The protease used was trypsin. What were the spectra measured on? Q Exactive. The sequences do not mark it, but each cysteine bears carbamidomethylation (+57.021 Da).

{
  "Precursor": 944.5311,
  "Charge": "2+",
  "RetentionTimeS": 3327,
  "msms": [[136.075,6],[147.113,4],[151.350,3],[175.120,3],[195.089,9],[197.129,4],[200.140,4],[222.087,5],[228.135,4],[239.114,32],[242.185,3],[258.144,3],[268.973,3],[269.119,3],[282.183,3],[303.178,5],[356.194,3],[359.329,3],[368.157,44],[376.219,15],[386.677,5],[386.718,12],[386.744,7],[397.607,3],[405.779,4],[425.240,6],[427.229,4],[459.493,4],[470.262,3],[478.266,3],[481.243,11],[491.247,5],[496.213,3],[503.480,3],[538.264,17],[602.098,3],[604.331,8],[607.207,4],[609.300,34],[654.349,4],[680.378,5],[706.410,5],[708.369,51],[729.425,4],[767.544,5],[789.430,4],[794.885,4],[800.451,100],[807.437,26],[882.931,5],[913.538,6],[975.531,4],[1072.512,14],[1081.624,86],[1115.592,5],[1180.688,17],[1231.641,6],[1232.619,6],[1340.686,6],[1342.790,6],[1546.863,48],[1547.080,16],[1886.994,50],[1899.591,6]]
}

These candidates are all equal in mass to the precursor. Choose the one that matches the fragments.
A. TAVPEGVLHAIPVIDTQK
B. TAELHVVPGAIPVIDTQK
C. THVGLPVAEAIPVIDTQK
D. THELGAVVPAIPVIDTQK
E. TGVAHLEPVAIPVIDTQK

THELGAVVPAIPVIDTQK, choice D. The number of matched b and y ions is 9 for A, 8 for B, 9 for C, 16 for D and 11 for E.

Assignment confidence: 99%
Assignments: 147.11 -> y1; 197.13 -> internal VP; 228.14 -> internal GAV; 239.11 -> b2; 258.14 -> y2-NH3; 282.18 -> internal PAI; 368.16 -> b3; 376.22 -> y3; 425.24 -> internal PVID; 481.24 -> b4; 491.25 -> y4; 538.26 -> b5; 604.33 -> y5; 609.30 -> b6; 654.35 -> internal PVIDTQ; 680.38 -> a7; 708.37 -> b7; 789.43 -> b8-H2O; 800.45 -> y7; 807.44 -> b8; 913.54 -> y8; 975.53 -> b10; 1081.62 -> y10; 1180.69 -> y11